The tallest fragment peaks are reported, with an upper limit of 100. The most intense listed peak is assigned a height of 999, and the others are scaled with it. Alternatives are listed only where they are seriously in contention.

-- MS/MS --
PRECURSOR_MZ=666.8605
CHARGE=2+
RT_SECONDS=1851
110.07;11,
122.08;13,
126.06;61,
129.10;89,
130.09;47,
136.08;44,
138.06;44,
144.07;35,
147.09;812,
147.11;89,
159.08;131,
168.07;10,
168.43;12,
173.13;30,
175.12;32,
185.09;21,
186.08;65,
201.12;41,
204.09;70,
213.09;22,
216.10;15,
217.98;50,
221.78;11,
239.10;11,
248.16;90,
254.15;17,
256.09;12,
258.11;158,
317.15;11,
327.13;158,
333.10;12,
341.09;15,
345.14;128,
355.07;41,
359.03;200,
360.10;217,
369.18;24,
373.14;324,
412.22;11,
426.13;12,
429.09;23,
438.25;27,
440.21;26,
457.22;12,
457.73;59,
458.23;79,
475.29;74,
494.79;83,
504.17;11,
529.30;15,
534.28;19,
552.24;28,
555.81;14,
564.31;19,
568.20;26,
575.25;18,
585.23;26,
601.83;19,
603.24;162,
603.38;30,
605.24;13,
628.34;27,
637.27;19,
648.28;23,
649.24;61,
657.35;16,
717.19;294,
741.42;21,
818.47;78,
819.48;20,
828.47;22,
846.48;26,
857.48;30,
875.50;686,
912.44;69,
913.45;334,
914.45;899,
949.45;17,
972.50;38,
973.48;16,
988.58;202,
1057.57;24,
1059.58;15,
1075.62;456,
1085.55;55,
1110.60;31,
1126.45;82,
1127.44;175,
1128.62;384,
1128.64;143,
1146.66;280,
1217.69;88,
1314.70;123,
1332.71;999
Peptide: DAASLGSQKGGITK
Match confidence: 99%
PTMs: none
Molecular formula: C55H97N17O21
Calculated mass: 1331.7045 Da
Bonds covered: 10 of 13
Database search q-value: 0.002
Protein: Dedicator of cytokinesis protein 9 (DOCK9, Q9BZ29)
Protein positions: 164-177
Species: Homo sapiens
Measured neutral mass: 1331.706 Da
Ions assigned: 1332.71 p | 875.50 y9 | 1075.62 y11 | 1146.66 y12 | 988.58 y10 | 327.13 b4-H2O | 258.11 b3 | 1128.64 y12-H2O | 159.08 a2 | 345.14 b4 | 248.16 y2 | 129.10 y1-H2O | 147.11 y1 | 1217.69 y13 | 494.79 y10(2+) | 458.23 b5 | 818.47 y8 | 475.29 y5 | 1085.55 b12 | 130.09 y1-NH3 | 857.48 y9-H2O | 603.38 y6 | 438.25 y9(2+) | 440.21 b5-H2O | 1057.57 a12 | 534.28 b12-H2O(2+) | 529.30 y11-H2O(2+) | 317.15 a4

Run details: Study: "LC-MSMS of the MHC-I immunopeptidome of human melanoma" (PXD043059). Sample: Homo sapiens. Sample details: extract: MHC class I immunoprecipitated peptides. Peptides analyzed as is, no protease digest. Tandem mass spectra were obtained on orbitrap.